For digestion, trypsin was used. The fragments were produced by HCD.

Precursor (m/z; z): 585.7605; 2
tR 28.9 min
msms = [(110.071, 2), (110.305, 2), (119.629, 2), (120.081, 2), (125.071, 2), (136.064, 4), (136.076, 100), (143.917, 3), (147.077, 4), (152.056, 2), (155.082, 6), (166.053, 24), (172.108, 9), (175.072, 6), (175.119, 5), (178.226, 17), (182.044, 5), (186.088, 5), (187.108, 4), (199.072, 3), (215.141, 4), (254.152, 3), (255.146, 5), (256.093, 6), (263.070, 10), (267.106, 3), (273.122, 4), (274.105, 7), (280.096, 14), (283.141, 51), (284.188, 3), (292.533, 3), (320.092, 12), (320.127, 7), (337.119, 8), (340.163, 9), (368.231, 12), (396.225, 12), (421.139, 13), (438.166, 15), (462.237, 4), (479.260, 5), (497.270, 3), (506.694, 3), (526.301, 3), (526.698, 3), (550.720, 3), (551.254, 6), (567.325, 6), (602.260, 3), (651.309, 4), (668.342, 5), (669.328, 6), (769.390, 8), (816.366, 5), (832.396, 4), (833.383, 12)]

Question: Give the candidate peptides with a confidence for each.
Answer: SSYPGQITGNM(ox) (secure, 99%)

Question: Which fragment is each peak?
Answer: 136.076 Y immonium | 147.077 a2 | 155.082 int. PG | 166.053 y1 | 175.072 b2 | 186.088 int. GQ | 215.141 int. IT | 263.070 y2-NH3 | 273.122 y3-CH4SO | 280.096 y2 | 283.141 int. PGQ | 320.092 y3-NH3 | 320.127 b3-H2O | 337.119 y3 | 396.225 int. PGQI | 421.139 y4-NH3 | 438.166 y4 | 497.270 int. PGQIT | 551.254 y5 | 602.260 b6-H2O | 769.390 y8-CH4SO | 833.383 y8

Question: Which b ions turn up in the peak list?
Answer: b2.

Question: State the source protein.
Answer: Trypsin (P00761, Sus scrofa), residues 158 to 168.

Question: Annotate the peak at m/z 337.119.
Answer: Ion: y3. m/z: 337.119. Corresponds to the last 3 residues (GNM), charge 1+.

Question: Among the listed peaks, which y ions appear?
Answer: y1, y2, y3, y4, y5 and y8.